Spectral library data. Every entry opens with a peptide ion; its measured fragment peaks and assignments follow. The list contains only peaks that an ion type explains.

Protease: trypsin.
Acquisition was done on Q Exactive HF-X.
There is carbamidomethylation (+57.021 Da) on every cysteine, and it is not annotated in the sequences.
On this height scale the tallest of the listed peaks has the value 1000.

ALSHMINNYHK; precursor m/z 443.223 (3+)
104.053 [68] [imm. M]
110.072 [790] [imm. H]
129.102 [1000] [y1-H2O+]
130.086 [419] [y1-NH3+]
136.076 [160] [imm. Y]
147.113 [499] [y1+]
157.134 [717] [a2+]
185.129 [97] [b2+]
266.161 [87] [y2-H2O+]
284.172 [190] [y2+]
338.182 [81] [LSH internal]
356.138 [187] [SHM internal]
441.224 [66] [b8++]
447.236 [82] [y3+]
528.757 [145] [y8++]
572.272 [163] [y9++]
675.321 [122] [y5+]
788.406 [172] [y6+]
902.425 [69] [y7-NH3+]
919.445 [245] [y7+]
Probability correct: 99%